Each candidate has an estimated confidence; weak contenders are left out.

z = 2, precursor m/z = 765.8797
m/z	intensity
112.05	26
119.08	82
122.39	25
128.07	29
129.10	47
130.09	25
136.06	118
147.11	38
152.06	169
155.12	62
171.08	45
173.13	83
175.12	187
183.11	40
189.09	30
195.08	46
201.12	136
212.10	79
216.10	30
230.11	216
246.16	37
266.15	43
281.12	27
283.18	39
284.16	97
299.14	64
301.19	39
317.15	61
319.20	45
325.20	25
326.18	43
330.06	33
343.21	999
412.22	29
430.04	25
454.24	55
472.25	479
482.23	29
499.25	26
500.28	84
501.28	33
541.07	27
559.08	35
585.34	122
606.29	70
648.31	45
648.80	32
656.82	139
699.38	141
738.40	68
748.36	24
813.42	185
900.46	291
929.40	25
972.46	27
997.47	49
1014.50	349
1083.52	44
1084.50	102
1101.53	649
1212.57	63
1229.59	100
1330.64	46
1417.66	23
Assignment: LSTQSNSNNIEPAR
Posterior probability: 99%
Mass error: +0.9 ppm
Backbone bonds with an ion: 13 of 13
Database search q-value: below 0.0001
From protein: E3 ubiquitin-protein ligase TRIP12 (TRIP12, Q14669)
Location: 1053-1066
Measured neutral mass: 1529.745 Da
Order taken from the database: none
Fragment annotation: y1 (175.12); y2 (246.16); y3 (343.21); y4 (472.25); y5 (585.34); y6 (699.38); y7 (813.42); y8 (900.46); y9 (1014.50); y10 (1101.53); y11 (1229.59); y12 (1330.64); y13 (1417.66); b2 (201.12); y3-H2O (325.20); y3-NH3 (326.18); y4-H2O (454.24); y9-NH3 (997.47); y10-H2O (1083.52); y10-NH3 (1084.50); y11-NH3 (1212.57); y11-H2O^2+ (606.29); y12-H2O^2+ (656.82); b2-H2O (183.11); b3-H2O (284.16); b4-H2O (412.22); b5-H2O (499.25); b9-NH3 (929.40); a2 (173.13); internal ST-H2O (171.08); internal ST (189.09); internal TQ-H2O (212.10); internal QS (216.10); internal TQ (230.11); internal STQ-H2O (299.14); internal STQ (317.15)

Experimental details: Organism: Homo sapiens. Sample details: treatment: vehicle (DMSO); time: 7 h; method: label-free. Digest: trypsin. Method used for fragmentation: HCD.